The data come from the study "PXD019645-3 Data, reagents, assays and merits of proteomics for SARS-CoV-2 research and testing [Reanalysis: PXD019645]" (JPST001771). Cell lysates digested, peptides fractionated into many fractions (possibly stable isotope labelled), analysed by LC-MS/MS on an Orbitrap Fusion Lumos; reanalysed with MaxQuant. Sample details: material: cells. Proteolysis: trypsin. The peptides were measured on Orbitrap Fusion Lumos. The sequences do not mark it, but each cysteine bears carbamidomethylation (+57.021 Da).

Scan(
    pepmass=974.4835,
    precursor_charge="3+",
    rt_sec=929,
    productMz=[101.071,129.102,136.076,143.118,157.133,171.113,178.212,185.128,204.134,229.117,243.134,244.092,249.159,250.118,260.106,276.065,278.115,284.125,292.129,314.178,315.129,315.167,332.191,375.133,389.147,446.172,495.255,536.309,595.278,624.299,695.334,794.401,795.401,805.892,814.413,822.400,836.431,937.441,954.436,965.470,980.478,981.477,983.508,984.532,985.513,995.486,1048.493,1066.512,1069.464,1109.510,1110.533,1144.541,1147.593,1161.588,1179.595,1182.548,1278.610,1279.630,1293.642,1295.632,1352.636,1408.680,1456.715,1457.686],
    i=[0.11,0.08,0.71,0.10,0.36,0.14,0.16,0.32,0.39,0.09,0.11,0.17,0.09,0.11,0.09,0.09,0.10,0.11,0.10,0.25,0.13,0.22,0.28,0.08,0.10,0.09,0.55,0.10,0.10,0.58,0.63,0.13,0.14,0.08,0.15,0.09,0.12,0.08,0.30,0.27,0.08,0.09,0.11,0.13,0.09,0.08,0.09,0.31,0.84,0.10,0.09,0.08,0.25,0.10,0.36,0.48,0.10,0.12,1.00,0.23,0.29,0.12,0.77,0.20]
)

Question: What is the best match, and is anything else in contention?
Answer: ALESAVQHETLNYIGLLDCVAEYQGK - very strong

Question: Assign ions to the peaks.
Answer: 101.071 imm Q, 129.102 y1-H2O, 136.076 imm Y, 143.118 internal-AV-CO, 157.133 a2, 171.113 internal-AV, 185.128 b2, 204.134 y2, 229.117 internal-LD, 243.134 internal-LE, 250.118 internal-NY-CO, 260.106 internal-CV, 276.065 internal-DC, 278.115 internal-NY, 292.129 internal-YQ, 315.167 y3-NH3, 332.191 y3, 375.133 internal-DCV, 389.147 internal-LDC, 446.172 internal-DCVA, 495.255 y4, 624.299 y5, 695.334 y6, 794.401 y7, 805.892 y14-H2O++, 836.431 b8, 954.436 y8, 965.470 b9, 1048.493 b10-H2O, 1066.512 b10, 1069.464 y9, 1161.588 b11-H2O, 1179.595 b11, 1182.548 y10, 1278.610 y11-NH3, 1293.642 b12, 1295.632 y11, 1352.636 y12, 1456.715 b13